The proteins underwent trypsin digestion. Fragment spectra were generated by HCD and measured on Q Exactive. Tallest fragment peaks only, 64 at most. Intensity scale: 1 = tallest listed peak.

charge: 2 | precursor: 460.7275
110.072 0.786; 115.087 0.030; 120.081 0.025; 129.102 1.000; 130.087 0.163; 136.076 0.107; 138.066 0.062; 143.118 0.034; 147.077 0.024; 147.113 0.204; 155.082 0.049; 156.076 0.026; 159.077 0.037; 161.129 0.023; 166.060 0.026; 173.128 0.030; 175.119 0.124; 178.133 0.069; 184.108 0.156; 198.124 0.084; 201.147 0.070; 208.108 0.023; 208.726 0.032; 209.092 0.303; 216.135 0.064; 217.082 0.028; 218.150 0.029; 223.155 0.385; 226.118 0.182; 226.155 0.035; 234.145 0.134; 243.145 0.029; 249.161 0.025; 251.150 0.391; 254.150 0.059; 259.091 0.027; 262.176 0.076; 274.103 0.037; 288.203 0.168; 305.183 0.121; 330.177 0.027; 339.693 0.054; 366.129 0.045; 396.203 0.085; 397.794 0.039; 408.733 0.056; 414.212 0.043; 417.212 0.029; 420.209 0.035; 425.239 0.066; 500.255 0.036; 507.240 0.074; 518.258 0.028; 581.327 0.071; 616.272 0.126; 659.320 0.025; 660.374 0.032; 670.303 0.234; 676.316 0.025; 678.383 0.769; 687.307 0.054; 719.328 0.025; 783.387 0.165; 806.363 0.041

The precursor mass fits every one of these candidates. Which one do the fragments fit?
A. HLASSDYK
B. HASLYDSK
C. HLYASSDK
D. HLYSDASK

D (HLYSDASK). b and y ions matched to peaks: 4 for A, 4 for B, 7 for C and 11 for D.

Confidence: very strong
Peak annotations:
y1: 147.11
y2: 234.15
y3: 305.18
y4: 420.21
y5: 507.24
y6: 670.30
y7: 783.39
b2: 251.15
b3: 414.21
b5: 616.27
b6: 687.31
y1-H2O: 129.10
y1-NH3: 130.09
y2-H2O: 216.14
b3-H2O: 396.20
a2: 223.16
int AS: 159.08
int SDA: 274.10
int YSD: 366.13
immonium H: 110.07
immonium Y: 136.08